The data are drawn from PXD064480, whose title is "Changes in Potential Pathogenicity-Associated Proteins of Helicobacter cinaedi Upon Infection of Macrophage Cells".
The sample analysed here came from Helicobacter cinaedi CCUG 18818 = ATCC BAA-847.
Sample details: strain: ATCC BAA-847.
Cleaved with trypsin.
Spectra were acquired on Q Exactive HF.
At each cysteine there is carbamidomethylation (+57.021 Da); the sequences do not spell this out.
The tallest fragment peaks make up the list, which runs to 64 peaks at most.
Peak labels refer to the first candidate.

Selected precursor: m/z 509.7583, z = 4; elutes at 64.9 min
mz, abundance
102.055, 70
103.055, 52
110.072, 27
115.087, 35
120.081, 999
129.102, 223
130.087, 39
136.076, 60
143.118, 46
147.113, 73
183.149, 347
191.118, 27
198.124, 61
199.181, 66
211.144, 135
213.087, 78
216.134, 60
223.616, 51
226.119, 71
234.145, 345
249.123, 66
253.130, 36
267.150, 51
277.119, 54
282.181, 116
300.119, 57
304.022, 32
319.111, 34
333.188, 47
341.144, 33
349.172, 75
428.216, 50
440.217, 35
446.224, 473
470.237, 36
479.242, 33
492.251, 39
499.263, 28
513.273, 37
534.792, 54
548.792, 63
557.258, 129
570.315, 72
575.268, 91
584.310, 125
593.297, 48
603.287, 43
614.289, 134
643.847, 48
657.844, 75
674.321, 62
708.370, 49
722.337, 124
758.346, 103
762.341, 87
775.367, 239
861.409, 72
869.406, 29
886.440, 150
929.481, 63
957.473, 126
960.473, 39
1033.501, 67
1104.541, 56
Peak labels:
m/z 147.113: y(1)
m/z 234.145: y(2)
m/z 349.172: y(3)
m/z 446.224: y(4)
m/z 223.616: y(4)^2
m/z 575.268: y(5)
m/z 722.337: y(6)
m/z 869.406: y(7)
m/z 499.263: b(5)
m/z 614.289: b(6)
m/z 758.346: b(8)
m/z 886.440: b(9)
m/z 492.251: b(10)^2
m/z 548.792: b(11)^2
m/z 584.310: b(12)^2
m/z 657.844: b(13)^2
m/z 129.102: y(1)-H2O
m/z 130.087: y(1)-NH3
m/z 216.134: y(2)-H2O
m/z 428.216: y(4)-H2O
m/z 557.258: y(5)-H2O
m/z 120.081: b(2)-NH3^2
m/z 183.149: internal-PI-CO
m/z 211.144: internal-PI
m/z 213.087: internal-PD
m/z 249.123: internal-FE-CO
m/z 277.119: internal-FE
m/z 282.181: internal-PIA
m/z 300.119: internal-PDS
m/z 102.055: immonium E
Suggested sequence: VREGGDSGKPIAFFEPDSK (prob. 0.99)
PTMs: none | Formula: C90H138N24O30 | Calculated mass: 2035.0011 Da | Bond coverage: 13 of 18 | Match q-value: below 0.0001 | Precursor neutral mass: 2035.004 Da